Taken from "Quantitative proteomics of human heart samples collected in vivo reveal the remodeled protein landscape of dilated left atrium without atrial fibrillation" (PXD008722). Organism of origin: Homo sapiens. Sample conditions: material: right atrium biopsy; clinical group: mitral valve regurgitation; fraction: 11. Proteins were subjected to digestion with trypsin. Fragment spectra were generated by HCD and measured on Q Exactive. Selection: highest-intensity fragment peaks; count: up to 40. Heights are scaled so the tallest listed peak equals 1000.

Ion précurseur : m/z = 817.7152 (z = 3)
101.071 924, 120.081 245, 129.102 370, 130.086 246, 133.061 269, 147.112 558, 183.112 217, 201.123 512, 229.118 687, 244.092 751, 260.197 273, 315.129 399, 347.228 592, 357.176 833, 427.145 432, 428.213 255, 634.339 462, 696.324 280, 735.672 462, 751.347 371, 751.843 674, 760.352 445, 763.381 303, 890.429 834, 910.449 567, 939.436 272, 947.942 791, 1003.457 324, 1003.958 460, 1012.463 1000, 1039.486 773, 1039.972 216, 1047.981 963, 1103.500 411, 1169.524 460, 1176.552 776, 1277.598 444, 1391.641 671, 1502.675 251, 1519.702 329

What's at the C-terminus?
The residue is lysine (K).

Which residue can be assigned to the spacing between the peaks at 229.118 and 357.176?
The separation is 128.058, consistent with glutamine (Q) at residue mass 128.059.

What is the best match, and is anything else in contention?
IDQAEDFLQNTHEFESAESLK, probability 99%

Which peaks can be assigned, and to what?
immonium Q: 101.071
immonium F: 120.081
y1-H2O: 129.102
y1-NH3: 130.086
y1: 147.112
a2: 201.123
b2: 229.118
DQ internal: 244.092
y2: 260.197
DQA internal: 315.129
y3: 347.228
b3: 357.176
b4: 428.213
y6: 634.339
y12++: 696.324
y13-H2O++: 751.347
y13-NH3++: 751.843
y13++: 760.352
y7: 763.381
y15++: 890.429
y8: 910.449
y16-NH3++: 939.436
y16++: 947.942
y17-H2O++: 1003.457
y17-NH3++: 1003.958
y17++: 1012.463
y9: 1039.486
y18++: 1047.981
y19-NH3++: 1103.500
y20++: 1169.524
y10: 1176.552
y11: 1277.598
y12: 1391.641
y13-NH3: 1502.675
y13: 1519.702

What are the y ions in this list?
y1, y2, y3, y6, y7, y8, y9, y10, y11, y12, y13, y15, y16, y17, y18 and y20.